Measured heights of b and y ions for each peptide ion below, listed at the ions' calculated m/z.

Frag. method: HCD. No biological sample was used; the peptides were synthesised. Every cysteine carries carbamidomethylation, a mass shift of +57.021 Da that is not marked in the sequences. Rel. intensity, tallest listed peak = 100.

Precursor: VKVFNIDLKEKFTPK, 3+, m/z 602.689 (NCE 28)
147.113 4 y(1)
228.171 26 b(2)
244.166 34 y(2)
327.239 10 b(3)
345.213 4 y(3)
439.261 4 y(7)^2
492.282 2 y(4)
495.803 31 y(8)^2
553.316 2 y(9)^2
588.350 3 b(5)
593.845 9 b(10)^2
609.858 3 y(10)^2
620.377 4 y(5)
657.893 2 b(11)^2
666.880 10 y(11)^2
731.427 6 b(12)^2
740.414 38 y(12)^2
749.419 7 y(6)
781.951 6 b(13)^2
789.948 100 y(13)^2
816.461 9 b(7)
853.996 10 y(14)^2
877.514 3 y(7)
929.545 1 b(8)
990.598 2 y(8)
1105.625 4 y(9)

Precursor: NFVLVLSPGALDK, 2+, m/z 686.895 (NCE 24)
147.113 1 y(1)
262.119 55 b(2)
262.140 3 y(2)
361.187 100 b(3)
375.224 4 y(3)
474.271 40 b(4)
503.282 2 y(5)
573.340 26 b(5)
600.335 37 y(6)
686.424 9 b(6)
687.367 73 y(7)
773.456 4 b(7)
800.451 63 y(8)
899.520 50 y(9)
1012.604 71 y(10)
1111.651 26 b(11)

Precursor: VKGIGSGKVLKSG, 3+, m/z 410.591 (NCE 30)
163.071 35 y(2)
228.171 11 b(2)
252.163 3 y(5)^2
285.192 3 b(3)
291.166 29 y(3)
316.211 3 y(6)^2
344.721 4 y(7)^2
364.227 3 b(8)^2
388.237 10 y(8)^2
398.276 4 b(4)
404.250 22 y(4)
413.761 2 b(9)^2
416.748 34 y(9)^2
470.303 2 b(10)^2
473.290 14 y(10)^2
501.801 100 y(11)^2
503.319 20 y(5)
534.350 1 b(11)^2
542.330 29 b(6)
565.848 78 y(12)^2
599.351 15 b(7)
631.414 3 y(6)
688.435 10 y(7)
727.446 10 b(8)
775.467 7 y(8)
832.489 55 y(9)
945.573 2 y(10)
1002.594 5 y(11)

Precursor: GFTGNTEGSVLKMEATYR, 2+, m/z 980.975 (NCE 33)
175.119 33 y(1)
205.097 24 b(2)
306.145 19 b(3)
338.182 10 y(2)
439.230 19 y(3)
510.267 62 y(4)
578.257 5 b(6)
627.829 10 y(11)^2
639.310 38 y(5)
742.874 10 y(13)^2
770.350 90 y(6)
799.896 19 y(14)^2
828.406 38 y(15)^2
878.930 52 y(16)^2
898.445 86 y(7)
1011.529 90 y(8)
1110.598 33 y(9)
1197.630 29 y(10)
1254.651 100 y(11)
1383.694 52 y(12)
1484.741 29 y(13)

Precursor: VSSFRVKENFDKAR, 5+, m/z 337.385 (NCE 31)
175.119 80 y(1)
187.108 22 b(2)
187.629 8 y(3)^2
245.143 5 y(4)^2
246.156 78 y(2)
289.158 2 b(5)^2
318.677 16 y(5)^2
374.251 92 y(3)
375.698 12 y(6)^2
421.570 6 y(10)^3
440.220 5 y(7)^2
470.593 56 y(11)^3
489.278 100 y(4)
499.604 72 y(12)^3
504.267 9 y(8)^2
577.309 6 b(5)
631.852 5 y(10)^2
636.346 34 y(5)
705.386 8 y(11)^2
750.389 19 y(6)
879.432 9 y(7)

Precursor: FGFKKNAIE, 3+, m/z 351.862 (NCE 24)
148.060 88 y(1)
205.097 25 b(2)
261.145 8 y(2)
351.711 16 y(6)^2
361.703 2 b(6)^2
397.221 17 b(7)^2
425.245 10 y(7)^2
453.763 100 b(8)^2
574.320 7 y(5)
702.414 17 y(6)
722.398 3 b(6)
793.436 14 b(7)

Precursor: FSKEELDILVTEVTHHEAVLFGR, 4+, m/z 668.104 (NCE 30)
232.140 2 y(2)
235.108 1 b(2)
379.209 4 y(3)
425.203 6 b(7)^2
464.754 3 y(8)^2
481.745 8 b(8)^2
492.293 6 y(4)
499.260 7 y(13)^3
532.283 7 y(14)^3
533.283 10 y(9)^2
538.287 7 b(9)^2
569.977 1 y(15)^3
583.807 9 y(10)^2
591.361 3 y(5)
607.672 1 y(16)^3
621.288 1 b(5)
633.341 13 y(11)^2
638.345 3 b(11)^2
662.398 7 y(6)
693.685 3 b(18)^3
697.862 21 y(12)^2
734.372 5 b(6)
748.386 100 y(13)^2
791.441 6 y(7)
797.920 69 y(14)^2
812.436 1 y(21)^3
841.446 4 y(22)^3
849.399 32 b(7)
854.462 25 y(15)^2
911.005 3 y(16)^2
928.500 11 y(8)
962.483 37 b(8)
968.518 1 y(17)^2
1065.559 3 y(9)
1075.567 15 b(9)
1166.607 3 y(10)

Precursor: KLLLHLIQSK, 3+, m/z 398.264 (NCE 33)
147.113 26 y(1)
234.145 57 y(2)
242.186 4 b(2)
303.210 11 b(5)^2
355.270 3 b(3)
359.752 6 b(6)^2
362.203 36 y(3)
363.219 86 y(6)^2
416.294 4 b(7)^2
419.761 31 y(7)^2
468.354 18 b(4)
475.287 74 y(4)
476.303 30 y(8)^2
532.845 28 y(9)^2
588.372 100 y(5)
605.413 25 b(5)
718.497 10 b(6)
725.430 57 y(6)
838.515 25 y(7)
951.599 6 y(8)

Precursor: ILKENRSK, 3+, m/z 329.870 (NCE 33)
147.113 6 y(1)
227.175 1 b(2)
234.145 3 y(2)
317.169 8 y(5)^2
381.217 22 y(6)^2
390.246 4 y(3)
437.759 5 y(7)^2
504.289 32 y(4)
633.331 100 y(5)
761.426 21 y(6)

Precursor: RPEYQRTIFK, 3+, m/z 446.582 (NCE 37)
147.113 53 y(1)
254.161 38 b(2)
294.181 21 y(2)
337.666 2 b(5)^2
383.204 40 b(3)
407.265 2 y(3)
415.717 92 b(6)^2
466.241 100 b(7)^2
478.272 6 y(7)^2
508.313 2 y(4)
522.783 45 b(8)^2
542.793 1 y(8)^2
546.267 14 b(4)
591.319 4 y(9)^2
596.317 18 b(9)^2
664.414 3 y(5)
674.326 16 b(5)
792.473 2 y(6)
931.474 2 b(7)
955.536 5 y(7)
1044.558 3 b(8)
1084.579 3 y(8)
1181.631 1 y(9)

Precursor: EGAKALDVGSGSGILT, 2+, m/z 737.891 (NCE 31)
120.066 21 y(1)
187.071 8 b(2)
233.150 100 y(2)
258.108 5 b(3)
386.203 8 b(4)
421.224 5 b(9)^2
457.241 11 b(5)
464.740 9 b(10)^2
493.251 10 b(11)^2
536.767 11 b(12)^2
565.278 25 b(13)^2
570.325 27 b(6)
621.820 17 b(14)^2
678.362 4 b(15)^2
685.352 24 b(7)
691.362 6 y(8)
784.420 31 b(8)
841.441 18 b(9)
928.473 12 b(10)
985.495 11 b(11)
1072.527 8 b(12)
1129.548 96 b(13)
1242.632 47 b(14)

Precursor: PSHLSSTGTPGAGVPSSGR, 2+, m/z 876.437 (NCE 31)
175.119 10 y(1)
322.151 32 b(3)
435.235 28 b(4)
503.257 59 y(5)
522.267 11 b(5)
609.299 12 b(6)
659.347 15 y(7)
784.395 47 y(17)^2
789.381 13 b(18)^2
868.416 23 b(9)
884.458 82 y(10)
985.506 10 y(11)
1042.528 37 y(12)
1143.575 25 y(13)
1230.607 28 y(14)
1249.617 11 b(14)
1317.639 100 y(15)
1430.723 28 y(16)

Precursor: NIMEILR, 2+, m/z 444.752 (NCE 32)
175.119 28 y(1)
228.134 9 b(2)
288.203 6 y(2)
401.287 11 y(3)
530.330 25 y(4)
661.370 100 y(5)